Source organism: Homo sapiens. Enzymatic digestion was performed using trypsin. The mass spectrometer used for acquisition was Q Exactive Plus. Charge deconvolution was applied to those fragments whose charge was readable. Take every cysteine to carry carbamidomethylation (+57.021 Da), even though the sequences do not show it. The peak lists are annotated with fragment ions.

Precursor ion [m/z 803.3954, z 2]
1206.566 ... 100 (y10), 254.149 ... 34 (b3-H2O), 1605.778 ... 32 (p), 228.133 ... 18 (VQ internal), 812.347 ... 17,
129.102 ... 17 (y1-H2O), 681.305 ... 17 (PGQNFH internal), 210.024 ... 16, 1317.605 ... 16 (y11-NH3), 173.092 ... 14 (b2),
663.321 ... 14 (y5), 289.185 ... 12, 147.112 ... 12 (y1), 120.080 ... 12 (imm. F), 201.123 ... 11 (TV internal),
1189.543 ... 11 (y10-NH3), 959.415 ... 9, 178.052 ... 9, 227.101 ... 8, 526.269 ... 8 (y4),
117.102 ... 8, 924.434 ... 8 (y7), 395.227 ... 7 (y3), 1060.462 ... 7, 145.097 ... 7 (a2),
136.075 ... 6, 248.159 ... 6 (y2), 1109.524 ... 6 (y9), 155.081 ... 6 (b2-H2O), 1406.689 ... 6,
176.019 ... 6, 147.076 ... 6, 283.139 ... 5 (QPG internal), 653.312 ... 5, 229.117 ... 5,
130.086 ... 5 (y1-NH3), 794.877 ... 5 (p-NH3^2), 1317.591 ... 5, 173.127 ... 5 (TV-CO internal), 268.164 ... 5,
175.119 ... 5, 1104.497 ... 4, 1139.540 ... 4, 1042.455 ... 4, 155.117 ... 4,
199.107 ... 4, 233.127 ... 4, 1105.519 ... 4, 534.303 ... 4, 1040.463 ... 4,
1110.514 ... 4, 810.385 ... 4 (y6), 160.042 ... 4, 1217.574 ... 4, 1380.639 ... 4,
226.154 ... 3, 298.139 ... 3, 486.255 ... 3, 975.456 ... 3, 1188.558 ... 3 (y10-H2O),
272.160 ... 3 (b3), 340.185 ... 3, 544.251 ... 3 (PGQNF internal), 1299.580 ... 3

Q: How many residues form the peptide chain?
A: The peptide is 14 residues long.

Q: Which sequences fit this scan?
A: {"ATVQPGQNFHMFTK": "99%"}